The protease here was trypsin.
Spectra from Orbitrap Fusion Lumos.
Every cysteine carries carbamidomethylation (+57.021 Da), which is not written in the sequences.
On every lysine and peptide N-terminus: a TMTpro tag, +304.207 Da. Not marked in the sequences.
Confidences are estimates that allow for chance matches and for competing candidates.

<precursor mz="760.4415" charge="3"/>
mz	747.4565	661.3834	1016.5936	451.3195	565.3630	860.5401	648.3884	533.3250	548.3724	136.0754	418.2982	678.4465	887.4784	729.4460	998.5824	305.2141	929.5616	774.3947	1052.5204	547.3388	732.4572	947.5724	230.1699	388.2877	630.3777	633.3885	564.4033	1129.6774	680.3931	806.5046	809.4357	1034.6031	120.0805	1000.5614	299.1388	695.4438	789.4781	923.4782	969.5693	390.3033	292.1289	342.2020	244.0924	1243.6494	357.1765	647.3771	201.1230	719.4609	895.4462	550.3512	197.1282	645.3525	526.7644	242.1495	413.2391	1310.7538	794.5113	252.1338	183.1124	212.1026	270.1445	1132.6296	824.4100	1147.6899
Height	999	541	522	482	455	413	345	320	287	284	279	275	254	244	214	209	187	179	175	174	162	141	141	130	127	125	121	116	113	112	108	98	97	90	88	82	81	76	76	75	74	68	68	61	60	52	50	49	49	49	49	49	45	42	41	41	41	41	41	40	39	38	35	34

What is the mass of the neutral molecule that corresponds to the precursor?
2278.303 Da, i.e. (m/z − 1.00728) × 3.

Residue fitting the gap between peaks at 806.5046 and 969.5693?
The spacing comes out at 163.0647. That corresponds to tyrosine (Y), residue mass 163.0633.

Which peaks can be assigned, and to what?
451.3195 = y1+ +K, 565.3630 = y2+ +N, 678.4465 = y3+ +L, 806.5046 = y4+ +Q, 969.5693 = y5+ +Y, 1132.6296 = y6+ +Y, 418.2982 = b1+ +L, 547.3388 = b2+ +E, 648.3884 = b3+ +T, 747.4565 = b4+ +V, 860.5401 = b5+ +I, 947.5724 = b6+ +S, 1034.6031 = b7+ +S, 1147.6899 = b8+ +I, 1310.7538 = b9+ +Y, 789.4781 = y4-NH3+, 630.3777 = b3-H2O+, 729.4460 = b4-H2O+, 929.5616 = b6-H2O+, 1016.5936 = b7-H2O+, 1129.6774 = b8-H2O+, 390.3033 = a1+, 719.4609 = a4+, 183.1124 = internal-TV-H2O, 201.1230 = internal-TV, 242.1495 = internal-QL, 292.1289 = internal-YQ, 136.0754 = imm(Y), 305.2141 = cleaved tag

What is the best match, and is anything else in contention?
{"LETVISSIYYQLNK": 0.99}